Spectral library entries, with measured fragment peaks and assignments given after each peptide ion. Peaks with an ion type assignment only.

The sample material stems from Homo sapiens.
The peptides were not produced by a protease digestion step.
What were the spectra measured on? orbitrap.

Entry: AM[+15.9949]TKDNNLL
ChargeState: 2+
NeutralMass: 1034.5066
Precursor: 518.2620
mz: [84.082, 86.097, 87.056, 132.102, 219.080, 245.186, 320.129, 387.167, 677.293, 727.340, 773.326, 774.312, 791.335, 800.419, 817.437]
height: [56, 1000, 47, 121, 89, 46, 29, 24, 85, 73, 39, 288, 728, 40, 58]
annotation: ["Imm-K-NH3", "Imm-L/I", "Imm-N", "y1", "b2", "y2", "b3", "b7-H2O(2+)", "b6", "b7-CH4SO", "b7-H2O", "b7-NH3", "b7", "y7-NH3", "y7"]
Match probability: 99%

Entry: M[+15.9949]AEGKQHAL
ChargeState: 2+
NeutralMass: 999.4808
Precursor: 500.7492
mz: [84.082, 86.097, 102.056, 110.072, 155.082, 191.085, 203.140, 219.081, 340.197, 348.123, 399.682, 451.232, 468.255, 653.368, 734.356, 782.410, 805.397, 841.398, 853.448, 869.392]
height: [273, 270, 196, 382, 262, 1000, 303, 650, 269, 199, 347, 191, 114, 397, 434, 476, 551, 566, 122, 419]
annotation: ["Imm-K-NH3", "Imm-L/I", "Imm-E", "Imm-H", "b2-CH4SO", "a2", "y2", "b2", "y3", "b3", "b7(2+)", "y4-NH3", "y4", "y6", "b7-CH4SO", "y7", "b8-CH4SO", "a8", "y8", "b8"]
Match probability: 99%

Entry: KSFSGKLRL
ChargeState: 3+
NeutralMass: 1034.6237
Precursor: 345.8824
mz: [84.081, 86.097, 120.081, 186.124, 207.113, 235.108, 288.204, 293.706, 401.288, 529.384, 586.403, 673.437, 820.508, 887.518, 889.534, 907.539]
height: [1000, 123, 142, 20, 359, 92, 81, 29, 213, 35, 154, 637, 125, 20, 67, 470]
annotation: ["Imm-K-NH3", "Imm-L/I", "Imm-F", "internal GK", "internal SF-CO", "internal SF", "y2", "y5(2+)", "y3", "y4", "y5", "y6", "y7", "b8-NH3", "y8-H2O", "y8"]
Match probability: 99%

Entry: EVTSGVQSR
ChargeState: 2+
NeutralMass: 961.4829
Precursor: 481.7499
mz: [72.081, 74.061, 84.045, 102.056, 161.092, 171.076, 175.119, 189.087, 201.123, 211.108, 229.118, 262.151, 312.156, 390.210, 489.280, 546.300, 633.332, 716.365, 734.380]
height: [178, 398, 73, 94, 259, 181, 186, 175, 864, 119, 172, 126, 186, 296, 137, 639, 615, 67, 1000]
annotation: ["Imm-V", "Imm-T", "Imm-E-H2O", "a1", "internal TS-CO", "internal TS-H2O", "y1", "internal TS", "a2", "b2-H2O", "b2", "y2", "b3-H2O", "y3", "y4", "y5", "y6", "y7-H2O", "y7"]
Match probability: 99%